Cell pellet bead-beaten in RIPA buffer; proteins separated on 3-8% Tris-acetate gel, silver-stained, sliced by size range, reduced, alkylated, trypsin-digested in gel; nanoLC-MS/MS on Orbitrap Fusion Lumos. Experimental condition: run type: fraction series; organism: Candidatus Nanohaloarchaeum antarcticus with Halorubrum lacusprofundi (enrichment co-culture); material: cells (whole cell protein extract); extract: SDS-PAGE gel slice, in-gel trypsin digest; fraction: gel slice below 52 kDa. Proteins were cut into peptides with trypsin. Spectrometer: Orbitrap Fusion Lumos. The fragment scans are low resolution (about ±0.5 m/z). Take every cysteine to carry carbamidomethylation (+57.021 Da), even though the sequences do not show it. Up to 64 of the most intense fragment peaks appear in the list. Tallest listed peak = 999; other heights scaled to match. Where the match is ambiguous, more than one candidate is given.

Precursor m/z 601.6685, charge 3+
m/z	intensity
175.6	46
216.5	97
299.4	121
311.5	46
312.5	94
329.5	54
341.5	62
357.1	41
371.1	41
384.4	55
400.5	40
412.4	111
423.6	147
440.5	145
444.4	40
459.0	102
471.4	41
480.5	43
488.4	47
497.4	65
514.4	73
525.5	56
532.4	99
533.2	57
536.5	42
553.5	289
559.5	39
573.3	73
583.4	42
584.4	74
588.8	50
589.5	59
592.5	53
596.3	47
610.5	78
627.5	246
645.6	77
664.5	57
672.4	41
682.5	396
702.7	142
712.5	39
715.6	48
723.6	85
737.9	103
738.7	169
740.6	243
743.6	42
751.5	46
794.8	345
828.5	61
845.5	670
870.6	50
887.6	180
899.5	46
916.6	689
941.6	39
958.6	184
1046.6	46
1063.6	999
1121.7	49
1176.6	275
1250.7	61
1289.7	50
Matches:
* SKLANLLFAYELQHR (prob. 99%)
Elemental formula: C83H131N23O22
Calculated mass: 1801.9839 Da
Intensity explained: 76%
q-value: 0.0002
Observed mass: 1801.984 Da
Residues the ladder does not order: S1-K2, Q13-R15
Labelled peaks:
400.5: b4
423.6: y6 2+
440.5: y3
444.4: b8 2+
459.0: y7 2+
497.4: b5-NH3
514.4: b5
532.4: y8 2+
553.5: y4
588.8: y9 2+
610.5: b6-NH3
627.5: b6
645.6: y10 2+
664.5: y5-H2O
682.5: y5
702.7: y11 2+
723.6: b7-NH3
737.9: y12 2+
740.6: b7
794.8: y13 2+
828.5: y6-NH3
845.5: y6
887.6: b8
899.5: y7-NH3
916.6: y7
958.6: b9
1046.6: y8-NH3
1063.6: y8
1121.7: b10
1176.6: y9
1250.7: b11
1289.7: y10